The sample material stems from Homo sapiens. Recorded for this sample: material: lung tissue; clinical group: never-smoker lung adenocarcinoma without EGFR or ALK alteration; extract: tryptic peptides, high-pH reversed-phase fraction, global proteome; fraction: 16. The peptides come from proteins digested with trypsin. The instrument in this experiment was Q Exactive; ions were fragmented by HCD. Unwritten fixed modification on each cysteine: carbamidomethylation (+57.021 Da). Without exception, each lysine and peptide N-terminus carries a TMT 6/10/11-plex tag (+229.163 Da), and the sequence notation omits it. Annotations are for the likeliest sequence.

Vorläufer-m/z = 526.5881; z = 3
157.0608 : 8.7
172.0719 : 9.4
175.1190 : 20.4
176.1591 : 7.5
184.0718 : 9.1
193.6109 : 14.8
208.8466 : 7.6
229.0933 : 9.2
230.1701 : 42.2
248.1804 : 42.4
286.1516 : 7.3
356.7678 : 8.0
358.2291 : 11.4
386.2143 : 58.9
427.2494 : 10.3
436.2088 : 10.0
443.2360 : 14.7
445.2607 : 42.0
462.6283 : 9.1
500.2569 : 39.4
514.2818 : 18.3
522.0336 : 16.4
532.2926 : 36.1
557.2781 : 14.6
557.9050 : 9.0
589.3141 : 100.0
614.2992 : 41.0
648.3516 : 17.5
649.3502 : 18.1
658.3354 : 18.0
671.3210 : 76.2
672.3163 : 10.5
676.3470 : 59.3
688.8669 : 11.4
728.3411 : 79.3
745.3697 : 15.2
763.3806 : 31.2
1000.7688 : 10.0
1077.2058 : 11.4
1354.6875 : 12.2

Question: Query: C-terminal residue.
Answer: R, that is, arginine.

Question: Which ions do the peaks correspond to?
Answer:
175.1190  y1 +R
386.2143  y4 +PGG
193.6109  y4^2
443.2360  y5 +G
500.2569  y6 +G
557.2781  y7 +G
614.2992  y8 +G
671.3210  y9 +G
728.3411  y10 +G
358.2291  b2 +AG
445.2607  b3 +S
532.2926  b4 +S
589.3141  b5 +G
676.3470  b6 +S
763.3806  b7 +S
427.2494  b3-H2O
514.2818  b4-H2O
658.3354  b6-H2O
745.3697  b7-H2O
648.3516  a6
172.0719  int GGG
229.0933  int GGGG
230.1701  intact tag

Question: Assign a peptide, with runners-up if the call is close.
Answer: AGSSGSSSGGGGGGPGGR, firm, 99%